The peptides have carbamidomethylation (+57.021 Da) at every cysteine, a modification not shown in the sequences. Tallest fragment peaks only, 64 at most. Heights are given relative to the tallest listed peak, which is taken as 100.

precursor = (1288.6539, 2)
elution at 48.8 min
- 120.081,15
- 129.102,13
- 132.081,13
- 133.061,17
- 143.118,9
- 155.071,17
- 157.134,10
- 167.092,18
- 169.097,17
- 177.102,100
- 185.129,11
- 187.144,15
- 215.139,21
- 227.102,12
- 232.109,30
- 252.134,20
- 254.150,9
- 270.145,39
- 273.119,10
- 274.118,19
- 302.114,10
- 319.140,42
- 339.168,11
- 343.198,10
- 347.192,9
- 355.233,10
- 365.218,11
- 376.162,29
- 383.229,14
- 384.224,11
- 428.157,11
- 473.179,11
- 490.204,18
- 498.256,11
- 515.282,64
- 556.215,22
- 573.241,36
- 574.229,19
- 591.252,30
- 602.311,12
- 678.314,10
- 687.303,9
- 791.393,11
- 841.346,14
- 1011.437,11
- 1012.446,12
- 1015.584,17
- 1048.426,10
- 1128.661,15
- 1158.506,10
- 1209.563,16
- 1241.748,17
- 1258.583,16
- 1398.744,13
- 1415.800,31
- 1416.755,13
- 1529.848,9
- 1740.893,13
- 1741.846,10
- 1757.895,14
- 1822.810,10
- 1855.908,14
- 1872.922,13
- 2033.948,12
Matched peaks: 129.10 y1-18 | 157.13 a2 | 185.13 b2 | 384.22 b4 | 678.31 y6 | 791.39 y7
Putative IDs: {"AIAQVGTISANSDESVGAIIAEAMEK at M+1": "toss-up, 55%"}
Measured neutral mass: 2575.293 Da (M+1 peak)

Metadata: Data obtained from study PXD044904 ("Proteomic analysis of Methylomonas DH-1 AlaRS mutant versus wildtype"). The origin of the sample is Methylomonas sp. Recorded for this sample: strain: DH-1; material: cells; medium: nitrate mineral salts medium with 20% methane. Digestion protease: trypsin. Instrument: Q Exactive Plus (fragmentation by HCD).